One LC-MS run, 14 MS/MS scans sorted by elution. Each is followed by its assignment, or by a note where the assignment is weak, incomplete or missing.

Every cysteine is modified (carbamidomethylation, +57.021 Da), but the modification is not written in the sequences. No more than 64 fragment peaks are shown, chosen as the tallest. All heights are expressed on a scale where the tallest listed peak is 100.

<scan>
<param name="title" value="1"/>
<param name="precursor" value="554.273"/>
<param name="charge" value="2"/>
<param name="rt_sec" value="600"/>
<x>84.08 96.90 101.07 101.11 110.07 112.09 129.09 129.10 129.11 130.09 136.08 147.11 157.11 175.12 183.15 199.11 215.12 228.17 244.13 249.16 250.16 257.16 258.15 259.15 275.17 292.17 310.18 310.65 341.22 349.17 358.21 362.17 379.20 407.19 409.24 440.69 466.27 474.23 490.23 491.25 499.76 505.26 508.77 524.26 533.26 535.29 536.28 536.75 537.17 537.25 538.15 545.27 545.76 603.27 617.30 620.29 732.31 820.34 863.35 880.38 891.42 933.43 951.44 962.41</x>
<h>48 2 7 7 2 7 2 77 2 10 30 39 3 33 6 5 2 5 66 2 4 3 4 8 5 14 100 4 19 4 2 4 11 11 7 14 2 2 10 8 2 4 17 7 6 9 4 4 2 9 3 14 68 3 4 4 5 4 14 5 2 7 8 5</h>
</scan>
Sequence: unidentified

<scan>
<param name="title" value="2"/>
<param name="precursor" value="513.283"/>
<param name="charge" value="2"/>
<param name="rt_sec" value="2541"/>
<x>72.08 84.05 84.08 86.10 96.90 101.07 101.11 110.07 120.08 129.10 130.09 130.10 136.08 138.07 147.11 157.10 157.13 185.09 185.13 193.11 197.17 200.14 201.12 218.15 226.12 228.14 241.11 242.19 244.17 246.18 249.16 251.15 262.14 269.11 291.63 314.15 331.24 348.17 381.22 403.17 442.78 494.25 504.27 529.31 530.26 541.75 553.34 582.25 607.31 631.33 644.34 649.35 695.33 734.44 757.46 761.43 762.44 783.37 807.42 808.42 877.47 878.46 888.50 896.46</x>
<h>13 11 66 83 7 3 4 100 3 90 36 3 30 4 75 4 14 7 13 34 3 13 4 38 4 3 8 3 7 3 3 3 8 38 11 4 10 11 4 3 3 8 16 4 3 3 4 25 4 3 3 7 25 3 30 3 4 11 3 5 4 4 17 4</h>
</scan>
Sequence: HMANQLLAK - confident, 99%
Theoretical neutral mass: 1024.5488 Da | Backbone bonds with an ion: 6 of 8 | Protein match: [F-actin]-monooxygenase MICAL2 (Mical2, Q8BML1) | Taxon: Mus musculus
Matched peaks:
84.05: immonium Q-NH3
84.08: immonium K-NH3
86.10: immonium L/I
101.07: immonium Q
101.11: immonium K
110.07: immonium H
129.10: y1-H2O
130.09: y1-NH3
147.11: y1
157.13: int(LA-CO)
185.13: int(LA)
200.14: y2-H2O
201.12: y2-NH3
218.15: y2
241.11: a2
269.11: b2
291.63: b5^2
314.15: int(ANQ)
331.24: y3
348.17: b6^2
504.27: precursor-H2O^2
582.25: b5
695.33: b6
757.46: y7
808.42: b7
888.50: y8

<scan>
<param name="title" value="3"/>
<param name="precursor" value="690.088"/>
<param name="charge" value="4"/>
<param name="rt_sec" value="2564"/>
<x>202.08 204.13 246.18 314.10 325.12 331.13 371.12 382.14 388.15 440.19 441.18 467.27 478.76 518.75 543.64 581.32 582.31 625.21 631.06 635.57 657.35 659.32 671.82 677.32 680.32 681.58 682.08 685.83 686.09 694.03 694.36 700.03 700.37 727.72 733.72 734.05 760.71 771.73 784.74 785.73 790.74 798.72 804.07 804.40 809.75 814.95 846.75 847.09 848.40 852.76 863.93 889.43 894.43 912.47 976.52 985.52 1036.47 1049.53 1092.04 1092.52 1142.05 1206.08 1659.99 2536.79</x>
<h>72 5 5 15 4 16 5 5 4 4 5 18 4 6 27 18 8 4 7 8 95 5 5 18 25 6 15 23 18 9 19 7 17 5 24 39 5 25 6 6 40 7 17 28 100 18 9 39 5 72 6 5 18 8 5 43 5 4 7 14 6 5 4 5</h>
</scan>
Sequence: SNEGGNTQPEDQRKPGEGRNFAAAVK - fairly confident, 90%
Theoretical neutral mass: 2756.3226 Da | Backbone bonds with an ion: 10 of 25 | Protein match: E3 ubiquitin-protein ligase RNF213 (Rnf213, E9Q555) | Taxon: Mus musculus
Matched peaks:
202.08: b2
246.18: y2
314.10: b3-NH3
331.13: b3
371.12: b4-NH3
388.15: b4
467.27: y9^2
543.64: y15^3
657.35: y18^3
685.83: precursor-NH3^4
686.09: precursor-NH3^4+i
700.03: y19^3
700.37: y19^3+i
733.72: y20^3
734.05: y20^3+i
771.73: y21^3
790.74: y22^3
809.75: y23^3
814.95: y15^2
852.76: y24^3
976.52: y18-H2O^2
985.52: y18^2

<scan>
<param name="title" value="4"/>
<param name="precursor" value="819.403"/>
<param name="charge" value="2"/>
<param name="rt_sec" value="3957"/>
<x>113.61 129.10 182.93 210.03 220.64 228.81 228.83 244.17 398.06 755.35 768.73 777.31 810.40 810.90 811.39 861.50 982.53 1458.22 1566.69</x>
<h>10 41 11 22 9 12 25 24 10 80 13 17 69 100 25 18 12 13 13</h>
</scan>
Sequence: KSEGEMDFLRSNPK - tentative, 60% or another sequence or form - tentative, 40%
Matched peaks:
129.10: y1-H2O
244.17: y2
755.35: y13^2
777.31: b7
810.40: precursor-H2O^2
810.90: precursor-NH3^2
861.50: y7

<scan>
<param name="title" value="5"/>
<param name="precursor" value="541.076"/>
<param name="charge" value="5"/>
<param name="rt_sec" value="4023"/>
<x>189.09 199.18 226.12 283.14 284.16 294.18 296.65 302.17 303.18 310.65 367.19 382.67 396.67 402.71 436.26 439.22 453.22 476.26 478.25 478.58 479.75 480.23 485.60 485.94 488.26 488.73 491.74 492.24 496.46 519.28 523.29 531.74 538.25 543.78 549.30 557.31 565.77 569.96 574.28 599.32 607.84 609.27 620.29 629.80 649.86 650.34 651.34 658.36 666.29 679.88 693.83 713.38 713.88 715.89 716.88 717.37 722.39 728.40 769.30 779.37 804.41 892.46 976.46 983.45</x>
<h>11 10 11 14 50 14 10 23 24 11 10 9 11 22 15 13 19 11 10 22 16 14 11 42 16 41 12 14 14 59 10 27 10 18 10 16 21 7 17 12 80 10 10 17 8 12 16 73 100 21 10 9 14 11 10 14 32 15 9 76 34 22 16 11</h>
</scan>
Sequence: GDPRDNHLAPGQQTTLRIEGNQGAR - fairly confident, 90%
Theoretical neutral mass: 2700.3440 Da | Backbone bonds with an ion: 9 of 24 | Protein match: Complement C3 (C3, P01027) | Taxon: Mus musculus
Matched peaks:
226.12: int(APG)
283.14: int(PGQ)
303.18: y3
396.67: b7^2
453.22: b8^2
488.73: b9^2
557.31: y10^2
565.77: b11^2
599.32: y11-NH3^2
607.84: y11^2
620.29: int(PRDNH)
629.80: b12^2
658.36: y12^2
693.83: b13^2
713.38: y13-H2O^2
713.88: y13-NH3^2
722.39: y13^2
976.46: b9

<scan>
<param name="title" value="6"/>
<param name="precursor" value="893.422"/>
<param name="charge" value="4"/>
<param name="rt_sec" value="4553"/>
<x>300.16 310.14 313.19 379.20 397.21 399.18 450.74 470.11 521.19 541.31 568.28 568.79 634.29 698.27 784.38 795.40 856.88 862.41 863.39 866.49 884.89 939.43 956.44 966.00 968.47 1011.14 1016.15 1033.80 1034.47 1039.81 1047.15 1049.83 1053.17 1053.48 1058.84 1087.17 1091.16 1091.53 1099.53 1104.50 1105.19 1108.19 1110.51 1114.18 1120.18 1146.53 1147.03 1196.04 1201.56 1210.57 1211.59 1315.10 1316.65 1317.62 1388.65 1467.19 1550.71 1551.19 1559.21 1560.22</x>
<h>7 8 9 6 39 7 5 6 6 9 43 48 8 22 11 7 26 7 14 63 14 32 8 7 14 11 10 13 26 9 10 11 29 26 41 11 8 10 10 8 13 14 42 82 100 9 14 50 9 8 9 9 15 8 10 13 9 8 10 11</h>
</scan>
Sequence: LQASSEGHEPQEDDDLAQRGQVKQEPETAPSPP - fairly confident, 90%
Theoretical neutral mass: 3569.6506 Da | Backbone bonds with an ion: 9 of 32 | Protein match: Small ribosomal subunit protein mS23 (Mrps23, Q8VE22) | Taxon: Mus musculus
Matched peaks:
300.16: y3
313.19: b3
379.20: y4-H2O
397.21: y4
795.40: y8
939.43: b9
1034.47: y10-H2O
1058.84: b29^3
1091.16: b30^3
1110.51: y31^3
1120.18: b31^3
1146.53: b21^2
1147.03: b21^2+i
1196.04: b22^2
1315.10: b24-H2O^2
1316.65: y24^2
1388.65: b25^2

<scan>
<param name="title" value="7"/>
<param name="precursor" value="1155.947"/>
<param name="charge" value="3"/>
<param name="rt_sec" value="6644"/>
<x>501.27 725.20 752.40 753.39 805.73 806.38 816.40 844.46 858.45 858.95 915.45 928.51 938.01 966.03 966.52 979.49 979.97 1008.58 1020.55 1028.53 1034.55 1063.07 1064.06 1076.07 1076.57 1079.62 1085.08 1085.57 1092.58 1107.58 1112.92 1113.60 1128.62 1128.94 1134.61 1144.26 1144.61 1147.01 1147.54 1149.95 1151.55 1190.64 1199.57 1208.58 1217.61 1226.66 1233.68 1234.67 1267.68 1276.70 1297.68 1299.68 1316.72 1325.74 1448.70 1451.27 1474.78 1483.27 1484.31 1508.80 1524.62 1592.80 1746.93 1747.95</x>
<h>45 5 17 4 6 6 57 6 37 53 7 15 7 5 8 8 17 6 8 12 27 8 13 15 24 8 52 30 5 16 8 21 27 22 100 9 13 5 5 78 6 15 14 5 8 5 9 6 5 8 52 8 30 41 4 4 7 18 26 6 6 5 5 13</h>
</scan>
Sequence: EPVRVSAVAVAPTSVHSSVGHTPIATVPAM(+15.99)PQEK - fairly confident, 90%
Theoretical neutral mass: 3464.8086 Da | Backbone bonds with an ion: 11 of 33 | Protein match: Ribosome-binding protein 1 (Rrbp1, Q99PL5) | Taxon: Mus musculus
Matched peaks:
501.27: y4
752.40: y7-CH4SO
816.40: y7
844.46: b17^2
915.45: y8
928.51: b19-H2O^2
966.03: b20^2
966.52: b20^2+i
1008.58: b10
1034.55: b21^2
1076.07: b22-H2O^2
1076.57: b22-NH3^2
1079.62: b11
1085.08: b22^2
1112.92: y33^3
1134.61: precursor-CH4SO^3
1149.95: precursor-H2O^3
1233.68: y12-CH4SO
1267.68: b26-NH3^2
1297.68: y12
1316.72: b27-H2O^2
1325.74: b27^2
1474.78: b30-NH3^2
1483.27: b30^2
1592.80: y15

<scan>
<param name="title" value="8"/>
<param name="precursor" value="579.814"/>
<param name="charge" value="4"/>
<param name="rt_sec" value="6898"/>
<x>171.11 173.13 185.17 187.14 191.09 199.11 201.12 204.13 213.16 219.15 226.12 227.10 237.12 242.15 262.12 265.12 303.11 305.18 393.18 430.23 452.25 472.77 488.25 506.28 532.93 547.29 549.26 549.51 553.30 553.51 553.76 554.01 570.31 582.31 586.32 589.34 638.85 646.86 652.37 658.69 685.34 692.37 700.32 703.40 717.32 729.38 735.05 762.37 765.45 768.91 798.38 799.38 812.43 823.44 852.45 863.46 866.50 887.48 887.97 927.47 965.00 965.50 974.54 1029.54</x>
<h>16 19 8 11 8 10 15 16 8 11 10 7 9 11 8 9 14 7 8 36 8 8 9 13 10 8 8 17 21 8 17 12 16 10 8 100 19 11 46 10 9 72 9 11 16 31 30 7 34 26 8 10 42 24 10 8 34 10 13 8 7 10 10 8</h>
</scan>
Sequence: LQTNRDGAAILSYRVLDGPEK - fairly confident, 90%
Theoretical neutral mass: 2315.2234 Da | Backbone bonds with an ion: 8 of 20 | Protein match: Nuclear pore membrane glycoprotein 210 (Nup210, Q9QY81) | Taxon: Mus musculus
Matched peaks:
242.15: b2
430.23: y4
582.31: y10^2
638.85: y11^2
658.69: y18^3
692.37: y19^3
735.05: y20^3
852.45: y16^2
927.47: b9
1029.54: y19-NH3^2

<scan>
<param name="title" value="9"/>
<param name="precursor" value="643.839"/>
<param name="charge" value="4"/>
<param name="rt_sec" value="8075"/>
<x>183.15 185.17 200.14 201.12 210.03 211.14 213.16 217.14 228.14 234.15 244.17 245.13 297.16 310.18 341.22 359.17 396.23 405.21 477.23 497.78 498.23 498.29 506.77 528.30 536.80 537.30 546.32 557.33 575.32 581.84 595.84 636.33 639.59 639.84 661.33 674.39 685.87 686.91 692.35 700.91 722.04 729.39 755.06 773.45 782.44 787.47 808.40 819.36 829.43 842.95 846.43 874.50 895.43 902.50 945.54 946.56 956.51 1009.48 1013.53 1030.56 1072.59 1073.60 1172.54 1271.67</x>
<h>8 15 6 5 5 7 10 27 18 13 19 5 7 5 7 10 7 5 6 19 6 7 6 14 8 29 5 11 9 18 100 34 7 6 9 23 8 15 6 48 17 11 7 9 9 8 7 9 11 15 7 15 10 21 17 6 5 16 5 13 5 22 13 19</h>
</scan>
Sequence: REPDGIRVAPVPLYNSFHDVYK - fairly confident, 90%
Theoretical neutral mass: 2571.3234 Da | Backbone bonds with an ion: 10 of 21 | Protein match: Kynureninase (Kynu, Q9CXF0) | Taxon: Mus musculus
Matched peaks:
310.18: y2
497.78: b9^2
498.23: b4
537.30: b10-H2O^2
595.84: b11^2
639.59: precursor-NH3^4
639.84: precursor-NH3^4+i
661.33: y5
700.91: b13^2
722.04: b19^3
755.06: b20^3
782.44: b14^2
808.40: y6
895.43: y7
956.51: b17^2
1009.48: y8
1073.60: b10-H2O
1172.54: y9
Probable co-eluting peptide: GVVQDLQQAISK, 2+, precursor 643.36. Ions: y2 234.15, y5 546.32, y6 674.39, y7 787.47, y8 902.50, y9 1030.56

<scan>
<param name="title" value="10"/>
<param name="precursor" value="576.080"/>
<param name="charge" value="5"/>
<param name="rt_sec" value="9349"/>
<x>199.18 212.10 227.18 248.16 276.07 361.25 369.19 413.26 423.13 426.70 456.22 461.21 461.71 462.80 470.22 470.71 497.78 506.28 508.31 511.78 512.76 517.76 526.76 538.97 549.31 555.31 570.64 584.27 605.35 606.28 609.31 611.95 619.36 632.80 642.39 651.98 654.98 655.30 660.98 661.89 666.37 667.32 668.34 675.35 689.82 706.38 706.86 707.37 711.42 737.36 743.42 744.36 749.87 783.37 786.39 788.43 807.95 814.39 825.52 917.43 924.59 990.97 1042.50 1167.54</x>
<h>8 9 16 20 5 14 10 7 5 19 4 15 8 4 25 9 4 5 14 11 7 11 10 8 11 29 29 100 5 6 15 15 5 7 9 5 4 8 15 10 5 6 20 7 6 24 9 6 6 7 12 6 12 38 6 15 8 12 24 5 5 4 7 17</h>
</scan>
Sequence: SVREHQDSLDPNSPRDFIDCFLTK - confident, 99%
Theoretical neutral mass: 2875.3559 Da | Backbone bonds with an ion: 15 of 23 | Protein match: Cytochrome P450 2F2 (Cyp2f2, P33267) | Taxon: Mus musculus
Matched peaks:
212.10: int(PN)
248.16: y2
276.07: int(DC)
361.25: y3
369.19: b6^2
423.13: int(DCF)
426.70: b7^2
456.22: int(SPRD)
461.21: b8-H2O^2
461.71: b8-NH3^2
470.22: b8^2
508.31: y4
517.76: b9-H2O^2
526.76: b9^2
584.27: b10^2
609.31: b5
611.95: b16^3
632.80: b11^2
660.98: b17^3
667.32: int(PNSPRD)
668.34: y5
689.82: b12^2
744.36: int(PRDFID)
749.87: y12^2
783.37: y6
917.43: b16^2
990.97: b17^2
1167.54: b10

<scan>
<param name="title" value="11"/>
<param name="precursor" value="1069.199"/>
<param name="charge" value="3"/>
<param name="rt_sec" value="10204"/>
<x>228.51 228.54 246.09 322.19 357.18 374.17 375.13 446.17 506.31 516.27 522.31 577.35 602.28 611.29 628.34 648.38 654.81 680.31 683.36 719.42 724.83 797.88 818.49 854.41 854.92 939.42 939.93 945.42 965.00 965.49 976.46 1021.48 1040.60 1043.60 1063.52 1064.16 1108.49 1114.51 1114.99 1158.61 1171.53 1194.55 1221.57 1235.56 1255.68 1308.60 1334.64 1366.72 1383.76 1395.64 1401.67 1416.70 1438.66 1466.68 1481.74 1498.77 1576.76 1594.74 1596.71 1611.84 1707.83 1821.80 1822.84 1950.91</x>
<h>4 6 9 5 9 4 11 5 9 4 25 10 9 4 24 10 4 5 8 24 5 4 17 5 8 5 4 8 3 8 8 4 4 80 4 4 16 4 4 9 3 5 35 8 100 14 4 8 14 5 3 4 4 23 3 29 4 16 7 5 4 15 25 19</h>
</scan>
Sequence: NMEAGAGRASYISSAQLDQPDPGAVAAAAIFR - confident, 99%
Theoretical neutral mass: 3204.5622 Da | Backbone bonds with an ion: 21 of 31 | Protein match: Triokinase/FMN cyclase (Tkfc, Q8VC30) | Taxon: Mus musculus
Matched peaks:
246.09: b2
322.19: y2
357.18: int(QLD)
374.17: int(SSAQ)
375.13: b3
446.17: b4
506.31: y4
522.31: y11^2
577.35: y5
602.28: b12-H2O^2
611.29: b12^2
628.34: y13^2
648.38: y6
654.81: b13^2
683.36: y14-H2O^2
719.42: y7
724.83: b15-H2O^2
797.88: b16^2
818.49: y8
854.41: b17^2
854.92: b17^2+i
945.42: b10
1043.60: y11
1063.52: precursor-NH3^3
1108.49: b11
1158.61: y12
1194.55: b24^2
1221.57: b12
1235.56: b25-NH3^2
1255.68: y13
1308.60: b13
1366.72: y14-NH3
1383.76: y14
1395.64: b14
1466.68: b15
1481.74: y15-NH3
1498.77: y15
1594.74: b16
1611.84: y16
1707.83: b17
1822.84: b18
1950.91: b19

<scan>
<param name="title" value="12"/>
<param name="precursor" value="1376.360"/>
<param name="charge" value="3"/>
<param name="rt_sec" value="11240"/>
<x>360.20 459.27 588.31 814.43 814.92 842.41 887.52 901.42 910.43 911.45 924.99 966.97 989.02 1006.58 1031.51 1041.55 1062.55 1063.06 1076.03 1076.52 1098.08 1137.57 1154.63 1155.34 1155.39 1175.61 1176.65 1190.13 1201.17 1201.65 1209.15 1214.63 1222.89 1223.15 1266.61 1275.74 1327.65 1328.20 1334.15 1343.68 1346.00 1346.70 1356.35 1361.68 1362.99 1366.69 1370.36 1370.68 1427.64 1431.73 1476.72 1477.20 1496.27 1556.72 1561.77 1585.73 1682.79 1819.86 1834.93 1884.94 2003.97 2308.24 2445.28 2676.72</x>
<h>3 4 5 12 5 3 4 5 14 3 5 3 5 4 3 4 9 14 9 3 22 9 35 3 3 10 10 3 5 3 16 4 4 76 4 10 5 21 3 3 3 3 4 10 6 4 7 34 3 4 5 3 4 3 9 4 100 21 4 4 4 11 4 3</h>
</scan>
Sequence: TSVNVVRHLGIVGECNIQFALHPTSMEYCIIEVNAR - fairly confident, 90%
Theoretical neutral mass: 4126.0551 Da | Backbone bonds with an ion: 14 of 35 | Protein match: Carbamoyl-phosphate synthase [ammonia], mitochondrial (Cps1, Q8C196) | Taxon: Mus musculus
Matched peaks:
360.20: y3
459.27: y4
588.31: y5
901.42: y15-H2O^2
910.43: y15^2
924.99: b17^2
966.97: y16^2
989.02: b18^2
1006.58: b9
1062.55: b19^2
1063.06: b19^2+i
1076.03: y18^2
1098.08: b20^2
1137.57: y9
1154.63: b21^2
1214.63: b22-NH3^2
1223.15: b22^2
1266.61: y10
1275.74: b12
1370.36: precursor-H2O^3
1370.68: precursor-NH3^3
1585.73: y13
1682.79: y14
1819.86: y15
1834.93: b32^2
2003.97: y17
2308.24: b21
2445.28: b22

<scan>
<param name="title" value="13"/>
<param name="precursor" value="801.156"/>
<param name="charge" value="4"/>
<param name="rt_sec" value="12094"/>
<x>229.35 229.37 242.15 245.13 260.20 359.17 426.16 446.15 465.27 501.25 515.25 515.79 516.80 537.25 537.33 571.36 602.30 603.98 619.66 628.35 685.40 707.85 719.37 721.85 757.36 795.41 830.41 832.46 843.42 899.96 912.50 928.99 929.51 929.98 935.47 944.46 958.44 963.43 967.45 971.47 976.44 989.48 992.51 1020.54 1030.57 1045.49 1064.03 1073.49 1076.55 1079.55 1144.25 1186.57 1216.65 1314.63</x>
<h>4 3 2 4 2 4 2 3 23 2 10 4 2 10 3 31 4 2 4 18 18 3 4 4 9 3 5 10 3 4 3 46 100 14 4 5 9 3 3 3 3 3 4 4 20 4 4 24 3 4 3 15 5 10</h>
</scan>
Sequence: DRSGVISDNELQQALSNGTWTPFNPVTVR - confident, 99%
Theoretical neutral mass: 3200.5851 Da | Backbone bonds with an ion: 16 of 28 | Protein match: Programmed cell death protein 6 (Pdcd6, P12815) | Taxon: Mus musculus
Matched peaks:
242.15: int(LQ)
245.13: int(PF)
359.17: b3
446.15: int(SDNE)
465.27: y8^2
515.25: b5
515.79: y9^2
537.25: b10^2
571.36: y5
628.35: b6
685.40: y6
721.85: b13^2
757.36: b14^2
830.41: b8
832.46: y7
912.50: y8-NH3
929.51: y8
935.47: y17-H2O^2
944.46: b9
1030.57: y9
1045.49: a10
1073.49: b10
1186.57: b11
1216.65: y10
1314.63: b12

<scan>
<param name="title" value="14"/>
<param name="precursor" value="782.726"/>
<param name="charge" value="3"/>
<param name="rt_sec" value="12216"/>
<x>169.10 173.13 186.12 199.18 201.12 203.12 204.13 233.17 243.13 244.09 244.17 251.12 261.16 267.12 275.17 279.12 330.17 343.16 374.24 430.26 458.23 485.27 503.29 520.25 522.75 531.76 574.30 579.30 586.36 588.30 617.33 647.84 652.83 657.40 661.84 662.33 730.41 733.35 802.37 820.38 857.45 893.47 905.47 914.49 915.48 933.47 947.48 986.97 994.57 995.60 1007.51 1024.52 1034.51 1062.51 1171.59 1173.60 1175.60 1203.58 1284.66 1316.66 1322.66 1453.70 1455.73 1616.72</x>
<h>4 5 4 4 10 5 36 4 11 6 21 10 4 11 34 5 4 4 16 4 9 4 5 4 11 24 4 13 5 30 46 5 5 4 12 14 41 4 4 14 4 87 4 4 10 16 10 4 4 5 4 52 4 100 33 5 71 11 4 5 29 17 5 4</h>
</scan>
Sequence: DGTTRTTSLELFMYLNEVAGK - confident, 99%
Theoretical neutral mass: 2345.1573 Da | Backbone bonds with an ion: 13 of 20 | Protein match: Argininosuccinate synthase (Ass1, P16460) | Taxon: Mus musculus
Matched peaks:
173.13: int(SL-CO)
186.12: y2-H2O
201.12: int(SL)
204.13: y2
233.17: int(LF-CO)
243.13: int(LE)
244.09: int(NE)
251.12: int(FM-CO)
261.16: int(LF)
275.17: y3
279.12: int(FM)
330.17: int(SLE)
374.24: y4
458.23: b9-H2O^2
485.27: y5-H2O
503.29: y5
522.75: b10-H2O^2
531.76: b10^2
579.30: b11-H2O^2
588.30: b11^2
617.33: y6
652.83: b12-H2O^2
661.84: b12^2
662.33: b12^2+i
730.41: y7
733.35: b7
802.37: b8-H2O
820.38: b8
893.47: y8
905.47: a9
933.47: b9
986.97: b17^2
1024.52: y9
1034.51: a10
1062.51: b10
1171.59: y10
1175.60: b11
1284.66: y11
1322.66: b12
1453.70: b13

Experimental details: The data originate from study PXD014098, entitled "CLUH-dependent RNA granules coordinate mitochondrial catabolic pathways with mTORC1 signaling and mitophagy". Sample source (organism): Mus musculus. The study asks how the mRNA-binding protein CLUH organises mitochondrial metabolism in liver cells in response to nutrients. Label-free proteomics compared primary hepatocytes from liver-specific Cluh knockout mice and wild-type littermates, under basal glucose-rich medium and after 2 h of HBSS starvation. The sample: material: primary hepatocytes; genotype: liver-specific Cluh knockout. Proteins were proteolysed with trypsin. The instrument was Q Exactive, and the fragmentation method was HCD.